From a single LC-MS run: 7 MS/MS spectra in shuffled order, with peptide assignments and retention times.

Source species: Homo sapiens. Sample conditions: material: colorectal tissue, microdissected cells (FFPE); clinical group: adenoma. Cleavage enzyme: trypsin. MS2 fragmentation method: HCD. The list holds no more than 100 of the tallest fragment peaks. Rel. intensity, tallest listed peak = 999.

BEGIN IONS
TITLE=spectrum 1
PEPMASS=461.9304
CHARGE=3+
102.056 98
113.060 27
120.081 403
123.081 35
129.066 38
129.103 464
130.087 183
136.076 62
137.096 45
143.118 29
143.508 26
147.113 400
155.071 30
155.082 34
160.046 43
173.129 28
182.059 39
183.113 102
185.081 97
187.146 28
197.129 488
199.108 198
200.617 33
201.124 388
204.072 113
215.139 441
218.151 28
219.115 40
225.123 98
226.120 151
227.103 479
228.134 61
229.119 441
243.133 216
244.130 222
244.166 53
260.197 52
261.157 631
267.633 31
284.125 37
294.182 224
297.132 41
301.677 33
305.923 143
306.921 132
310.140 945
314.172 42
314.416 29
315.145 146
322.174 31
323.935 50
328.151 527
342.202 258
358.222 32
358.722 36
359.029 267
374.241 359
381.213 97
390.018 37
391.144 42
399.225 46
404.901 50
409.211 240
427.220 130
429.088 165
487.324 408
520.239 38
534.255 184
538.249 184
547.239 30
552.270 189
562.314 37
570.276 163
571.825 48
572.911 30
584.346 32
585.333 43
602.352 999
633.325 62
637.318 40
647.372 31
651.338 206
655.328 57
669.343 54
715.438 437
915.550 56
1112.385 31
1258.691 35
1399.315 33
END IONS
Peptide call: ELPETVIDLLNK
Certainty: 99%
Annotation:
  102.056 a1
  129.103 y1-H2O
  130.087 y1-NH3
  147.113 y1
  215.139 a2
  225.123 b2-H2O
  243.133 b2
  244.130 y2-NH3
  244.166 y4²⁺
  261.157 y2
  301.677 y5²⁺
  310.140 int. PET-H2O
  322.174 b3-H2O
  328.151 int. PET
  342.202 int. IDL
  358.222 y6²⁺
  374.241 y3
  427.220 int. PETV
  487.324 y4
  552.270 b5-H2O
  562.314 y10-H2O²⁺
  570.276 b5
  584.346 y5-H2O
  585.333 y5-NH3
  602.352 y5
  651.338 b6-H2O
  655.328 int. PETVID
  669.343 b6
  715.438 y6
  915.550 y8
Elution time: 198.4 minutes

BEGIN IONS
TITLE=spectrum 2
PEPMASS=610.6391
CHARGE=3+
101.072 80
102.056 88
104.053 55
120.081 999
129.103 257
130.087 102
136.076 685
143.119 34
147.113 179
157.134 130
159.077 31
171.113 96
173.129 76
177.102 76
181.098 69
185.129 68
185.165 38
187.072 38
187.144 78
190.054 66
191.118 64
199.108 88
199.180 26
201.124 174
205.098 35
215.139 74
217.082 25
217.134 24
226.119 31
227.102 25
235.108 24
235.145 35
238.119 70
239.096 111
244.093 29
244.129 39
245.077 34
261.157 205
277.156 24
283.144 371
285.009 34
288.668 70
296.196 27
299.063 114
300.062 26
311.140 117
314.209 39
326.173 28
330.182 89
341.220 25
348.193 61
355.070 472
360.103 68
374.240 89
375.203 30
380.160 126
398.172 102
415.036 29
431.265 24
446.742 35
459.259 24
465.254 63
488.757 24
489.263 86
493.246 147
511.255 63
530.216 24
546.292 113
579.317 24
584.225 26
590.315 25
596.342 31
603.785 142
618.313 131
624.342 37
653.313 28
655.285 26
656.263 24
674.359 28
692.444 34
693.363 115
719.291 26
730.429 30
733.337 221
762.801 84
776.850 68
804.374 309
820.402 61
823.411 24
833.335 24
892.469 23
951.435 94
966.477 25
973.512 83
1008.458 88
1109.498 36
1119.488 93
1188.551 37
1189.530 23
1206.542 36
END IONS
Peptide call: YFSLIPTGFADEDINK
Certainty: 99%
Annotation:
  102.056 imm E
  120.081 imm F
  129.103 y1-H2O
  130.087 y1-NH3
  136.076 imm Y
  147.113 y1
  159.077 int. TG
  171.113 int. PT-CO
  173.129 int. SL-CO
  177.102 int. GF-CO
  181.098 int. PT-H2O
  187.072 int. AD
  199.108 int. PT
  201.124 int. SL
  205.098 int. GF
  217.082 int. DE-CO
  235.108 int. FS
  244.129 y2-NH3
  245.077 int. DE
  261.157 y2
  283.144 a2
  296.196 int. SLI-H2O
  311.140 b2
  314.209 int. SLI
  330.182 int. FSL-H2O
  348.193 int. FSL
  360.103 int. DED
  374.240 y3
  380.160 b3-H2O
  398.172 b3
  489.263 y4
  493.246 b4-H2O
  511.255 b4
  596.342 a5
  603.785 y11²⁺
  618.313 y5
  624.342 b5
  733.337 y6
  804.374 y7
  951.435 y8
  1008.458 y9
  1109.498 y10
  1188.551 y11-H2O
  1189.530 y11-NH3
  1206.542 y11
Elution time: 201.1 minutes

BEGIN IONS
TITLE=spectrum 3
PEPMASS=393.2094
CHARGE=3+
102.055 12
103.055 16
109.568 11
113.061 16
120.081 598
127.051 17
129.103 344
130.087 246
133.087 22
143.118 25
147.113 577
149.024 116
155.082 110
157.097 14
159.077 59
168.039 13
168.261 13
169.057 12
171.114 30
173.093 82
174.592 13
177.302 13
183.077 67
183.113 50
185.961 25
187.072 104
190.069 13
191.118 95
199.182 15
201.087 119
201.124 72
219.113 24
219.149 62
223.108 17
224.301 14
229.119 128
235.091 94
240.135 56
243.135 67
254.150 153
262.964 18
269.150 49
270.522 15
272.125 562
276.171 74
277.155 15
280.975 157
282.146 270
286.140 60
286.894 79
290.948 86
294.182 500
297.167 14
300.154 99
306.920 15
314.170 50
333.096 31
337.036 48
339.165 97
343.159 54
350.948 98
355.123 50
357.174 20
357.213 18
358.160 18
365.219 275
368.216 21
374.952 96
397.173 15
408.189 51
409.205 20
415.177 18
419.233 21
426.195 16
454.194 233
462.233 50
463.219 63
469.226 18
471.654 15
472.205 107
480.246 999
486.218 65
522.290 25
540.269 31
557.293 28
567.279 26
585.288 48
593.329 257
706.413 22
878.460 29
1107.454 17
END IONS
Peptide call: EAVGDLLDAFK
Certainty: 99%
Annotation:
  102.055 a1
  120.081 imm F
  129.103 y1-H2O
  130.087 y1-NH3
  143.118 int. AV-CO
  147.113 y1
  157.097 int. VG
  159.077 int. DA-CO
  171.114 int. AV
  173.093 a2
  183.077 b2-H2O
  183.113 y3²⁺
  187.072 int. DA
  191.118 int. AF-CO
  201.087 b2
  201.124 int. DL-CO
  219.113 int. AF
  229.119 int. DL
  272.125 int. VGD
  276.171 y2-H2O
  277.155 y2-NH3
  282.146 b3-H2O
  286.140 int. GDL
  294.182 y2
  297.167 y5²⁺
  300.154 b3
  339.165 b4-H2O
  343.159 int. AVGD
  357.174 b4
  365.219 y3
  454.194 b5-H2O
  462.233 y4-H2O
  463.219 y4-NH3
  472.205 b5
  480.246 y4
  557.293 a6
  567.279 b6-H2O
  585.288 b6
  593.329 y5
  706.413 y6
  878.460 y8
Elution time: 184.3 minutes

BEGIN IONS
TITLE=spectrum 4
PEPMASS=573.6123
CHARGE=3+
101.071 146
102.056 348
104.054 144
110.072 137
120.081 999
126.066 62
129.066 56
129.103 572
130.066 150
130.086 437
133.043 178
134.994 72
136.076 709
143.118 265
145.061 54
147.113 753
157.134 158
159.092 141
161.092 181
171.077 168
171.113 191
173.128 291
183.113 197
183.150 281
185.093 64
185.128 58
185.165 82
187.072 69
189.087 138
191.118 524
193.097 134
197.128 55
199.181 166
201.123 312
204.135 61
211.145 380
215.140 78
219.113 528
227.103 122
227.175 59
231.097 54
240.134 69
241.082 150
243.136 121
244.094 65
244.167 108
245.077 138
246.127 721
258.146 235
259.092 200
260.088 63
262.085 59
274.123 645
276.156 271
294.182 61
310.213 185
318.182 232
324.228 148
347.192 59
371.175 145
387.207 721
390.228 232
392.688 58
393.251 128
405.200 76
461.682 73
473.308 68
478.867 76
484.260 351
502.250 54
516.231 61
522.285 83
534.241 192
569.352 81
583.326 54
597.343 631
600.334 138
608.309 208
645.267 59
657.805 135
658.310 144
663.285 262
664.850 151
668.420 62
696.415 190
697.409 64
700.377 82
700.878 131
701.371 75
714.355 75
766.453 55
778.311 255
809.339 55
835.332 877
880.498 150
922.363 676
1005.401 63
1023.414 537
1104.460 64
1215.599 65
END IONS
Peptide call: C[+57.0215]ILPLVTSGDEEEEK
Certainty: 99%
Annotation:
  102.056 imm E
  129.103 y1-H2O
  130.066 y2-NH3²⁺
  130.086 y1-NH3
  133.043 a1
  145.061 int. SG
  147.113 y1
  161.092 int. TS-CO
  171.077 int. TS-H2O
  173.128 int. VT-CO
  183.113 int. VT-H2O
  183.150 int. LP-CO
  189.087 int. TS
  199.181 int. IL-CO
  201.123 int. VT
  211.145 int. LP
  227.175 int. IL
  231.097 int. EE-CO
  241.082 int. EE-H2O
  245.077 int. DE
  246.127 a2
  258.146 y2-H2O
  259.092 int. EE
  260.088 int. SGD
  274.123 b2
  276.156 y2
  310.213 int. PLV
  324.228 int. ILP
  387.207 b3
  405.200 y3
  461.682 y8²⁺
  484.260 b4
  516.231 y4-H2O
  534.241 y4
  569.352 a5
  597.343 b5
  645.267 y5-H2O
  657.805 y12-H2O²⁺
  658.310 y12-H2O²⁺ isotope
  663.285 y5
  668.420 a6
  696.415 b6
  714.355 y13-H2O²⁺
  778.311 y6
  835.332 y7
  922.363 y8
  1005.401 y9-H2O
  1023.414 y9
  1104.460 y10-H2O
Elution time: 137.3 minutes

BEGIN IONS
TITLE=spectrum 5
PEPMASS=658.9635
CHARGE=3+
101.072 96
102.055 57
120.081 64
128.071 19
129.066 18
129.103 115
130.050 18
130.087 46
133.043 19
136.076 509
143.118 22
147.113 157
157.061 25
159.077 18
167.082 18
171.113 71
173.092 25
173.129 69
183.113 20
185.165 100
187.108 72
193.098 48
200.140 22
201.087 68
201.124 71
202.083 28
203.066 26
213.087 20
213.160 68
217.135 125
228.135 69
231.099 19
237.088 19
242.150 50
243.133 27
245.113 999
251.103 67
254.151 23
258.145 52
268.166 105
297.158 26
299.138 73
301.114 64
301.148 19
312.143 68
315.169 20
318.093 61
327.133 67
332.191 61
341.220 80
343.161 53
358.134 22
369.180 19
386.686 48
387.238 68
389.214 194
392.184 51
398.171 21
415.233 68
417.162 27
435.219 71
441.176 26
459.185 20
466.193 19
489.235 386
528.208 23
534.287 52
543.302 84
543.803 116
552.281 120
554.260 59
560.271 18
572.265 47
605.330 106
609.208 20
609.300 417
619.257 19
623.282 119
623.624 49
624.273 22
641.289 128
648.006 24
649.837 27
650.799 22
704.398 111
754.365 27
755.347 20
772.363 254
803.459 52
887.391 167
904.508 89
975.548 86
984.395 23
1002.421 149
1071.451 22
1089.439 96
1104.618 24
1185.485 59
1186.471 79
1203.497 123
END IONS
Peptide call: IGGDAGTSLNSN[+0.9840]DYGYGGQK
Certainty: 99%
Annotation:
  101.072 imm Q
  129.103 y1-H2O
  130.087 y1-NH3
  136.076 imm Y
  143.118 a2
  147.113 y1
  171.113 b2
  200.140 a3
  228.135 b3
  258.145 y2-NH3
  301.114 int. GGDA
  315.169 y3-NH3
  318.093 int. SN[+0.9840]D
  332.191 y3
  343.161 b4
  386.686 y7²⁺
  389.214 y4
  441.176 int. YGYG
  552.281 y5
  554.260 b7-H2O
  572.265 b7
  609.300 y6
  641.289 b8-H2O
  754.365 b9-H2O
  755.347 y7-NH3
  772.363 y7
  887.391 y8
  984.395 y9-H2O
  1002.421 y9
  1071.451 b12-NH3
  1089.439 y10
  1185.485 b13-H2O
  1186.471 b13-NH3
  1203.497 b13
Elution time: 92.8 minutes

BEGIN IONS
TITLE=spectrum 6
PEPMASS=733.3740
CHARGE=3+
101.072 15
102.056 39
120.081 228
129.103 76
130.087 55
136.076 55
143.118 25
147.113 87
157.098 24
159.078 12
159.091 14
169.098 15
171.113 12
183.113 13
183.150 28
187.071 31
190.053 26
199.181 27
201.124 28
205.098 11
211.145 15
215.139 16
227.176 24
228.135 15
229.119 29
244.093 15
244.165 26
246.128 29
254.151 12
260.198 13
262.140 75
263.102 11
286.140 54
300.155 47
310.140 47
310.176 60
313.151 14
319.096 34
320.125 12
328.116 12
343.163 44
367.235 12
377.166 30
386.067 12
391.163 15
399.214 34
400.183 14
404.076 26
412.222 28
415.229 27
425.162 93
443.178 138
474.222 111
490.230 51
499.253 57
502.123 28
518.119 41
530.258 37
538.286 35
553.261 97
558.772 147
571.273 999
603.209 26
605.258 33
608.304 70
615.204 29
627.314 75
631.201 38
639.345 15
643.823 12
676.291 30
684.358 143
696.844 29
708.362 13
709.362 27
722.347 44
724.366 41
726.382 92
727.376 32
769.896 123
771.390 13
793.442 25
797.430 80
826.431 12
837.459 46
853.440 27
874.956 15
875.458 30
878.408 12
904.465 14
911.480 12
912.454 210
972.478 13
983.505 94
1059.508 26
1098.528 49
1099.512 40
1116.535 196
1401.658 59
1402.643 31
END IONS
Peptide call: SPSQVQVADFGVADLLPPDDK
Certainty: 98%
Annotation:
  101.072 imm Q
  120.081 imm F
  129.103 y1-H2O
  130.087 y1-NH3
  143.118 int. VA-CO
  147.113 y1
  157.098 a2
  159.078 int. AD-CO
  171.113 int. VA
  183.150 int. LP-CO
  187.071 int. AD
  199.181 int. LL-CO
  201.124 int. DL-CO
  205.098 int. FG
  211.145 int. LP
  227.176 int. LL
  228.135 int. QV
  229.119 int. DL
  262.140 y2
  263.102 int. DF
  286.140 y5²⁺
  300.155 int. ADL
  310.140 int. PPD
  313.151 int. PSQ
  320.125 int. DFG
  328.116 int. PDD
  343.163 int. GVAD
  377.166 y3
  391.163 int. ADFG
  400.183 b4
  412.222 int. PSQV
  474.222 y4
  499.253 b5
  553.261 y5-H2O
  571.273 y5
  627.314 b6
  639.345 int. PSQVQV
  684.358 y6
  708.362 b7-H2O
  709.362 b7-NH3
  726.382 b7
  727.376 precursor-H2O³⁺
  912.454 b9
  983.505 y9
  1059.508 b10
  1098.528 b11-H2O
  1099.512 b11-NH3
  1116.535 b11
  1401.658 b14
Elution time: 195.2 minutes

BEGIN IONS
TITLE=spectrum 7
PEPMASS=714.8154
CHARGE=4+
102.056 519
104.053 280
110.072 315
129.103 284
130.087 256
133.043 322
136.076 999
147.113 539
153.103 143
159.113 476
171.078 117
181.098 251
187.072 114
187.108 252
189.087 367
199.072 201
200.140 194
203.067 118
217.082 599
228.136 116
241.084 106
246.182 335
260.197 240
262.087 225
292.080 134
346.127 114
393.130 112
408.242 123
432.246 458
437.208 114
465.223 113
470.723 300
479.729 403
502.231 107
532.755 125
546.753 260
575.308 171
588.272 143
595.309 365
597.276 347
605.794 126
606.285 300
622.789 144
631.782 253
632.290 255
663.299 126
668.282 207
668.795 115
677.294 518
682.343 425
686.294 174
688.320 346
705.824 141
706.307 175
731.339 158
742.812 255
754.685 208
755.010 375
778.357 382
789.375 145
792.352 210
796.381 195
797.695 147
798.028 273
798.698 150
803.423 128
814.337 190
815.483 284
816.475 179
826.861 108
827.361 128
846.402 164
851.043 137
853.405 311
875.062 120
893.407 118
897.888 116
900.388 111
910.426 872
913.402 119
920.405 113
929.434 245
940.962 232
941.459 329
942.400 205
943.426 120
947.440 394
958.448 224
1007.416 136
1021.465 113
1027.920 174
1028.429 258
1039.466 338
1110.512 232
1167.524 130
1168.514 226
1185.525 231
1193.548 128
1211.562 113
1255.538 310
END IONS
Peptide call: SVTREDTGTYTC[+57.0215]MVSEEGGNSYGEVK
Certainty: 99%
Annotation:
  102.056 imm E
  104.053 imm M
  129.103 y1-H2O
  130.087 y1-NH3
  133.043 imm C(cam)
  136.076 imm Y
  147.113 y1
  159.113 a2
  187.072 int. EG
  187.108 b2
  189.087 int. DT-CO
  199.072 int. DT-H2O
  217.082 int. DT
  246.182 y2
  262.087 int. TC[+57.0215]
  292.080 int. C[+57.0215]M
  346.127 int. EDT
  393.130 int. TC[+57.0215]M
  432.246 y4
  465.223 b9-H2O²⁺
  546.753 b10-H2O²⁺
  595.309 y5
  597.276 b11-H2O²⁺
  606.285 b11²⁺
  668.795 y13-H2O²⁺
  677.294 b12-H2O²⁺
  682.343 y6
  686.294 b12²⁺
  688.320 b6
  742.812 b13-H2O²⁺
  789.375 b7
  792.352 b14-H2O²⁺
  796.381 y7
  814.337 y15-H2O²⁺
  846.402 b8
  853.405 y8
  893.407 y9-NH3
  900.388 b16-H2O²⁺
  910.426 y9
  929.434 b9-H2O
  947.440 b9
  1021.465 y10-H2O
  1039.466 y10
  1110.512 b10
  1168.514 y11
  1193.548 b11-H2O
  1211.562 b11
  1255.538 y12
Elution time: 107.3 minutes